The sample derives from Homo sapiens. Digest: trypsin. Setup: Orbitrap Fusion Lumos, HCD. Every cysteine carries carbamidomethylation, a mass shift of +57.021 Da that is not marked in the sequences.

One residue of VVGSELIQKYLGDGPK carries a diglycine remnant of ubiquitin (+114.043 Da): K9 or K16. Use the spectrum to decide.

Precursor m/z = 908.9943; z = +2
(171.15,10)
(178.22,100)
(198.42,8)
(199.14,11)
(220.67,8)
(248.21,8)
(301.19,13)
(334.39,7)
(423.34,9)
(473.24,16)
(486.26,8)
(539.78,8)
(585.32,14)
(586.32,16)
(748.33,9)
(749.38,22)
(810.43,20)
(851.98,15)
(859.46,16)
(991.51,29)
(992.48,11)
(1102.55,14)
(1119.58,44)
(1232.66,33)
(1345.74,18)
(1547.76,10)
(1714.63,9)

Position of the modification: K9. Written out: VVGSELIQK[GG]YLGDGPK. It is K9, and not K16, that fits y(5) at 473.24, y(6) at 586.32 and y(7) at 749.38.

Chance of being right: 99%
Ion assignments: 301.19: y(3) +GPK, 473.24: y(5) +GD, 586.32: y(6) +L, 749.38: y(7) +Y, 991.51: y(8) +K[GG], 1119.58: y(9) +Q, 1232.66: y(10) +I, 1345.74: y(11) +L, 859.46: y(15)^2, 199.14: b(2) +VV, 585.32: b(6), 1102.55: y(9)-NH3, 171.15: a(2)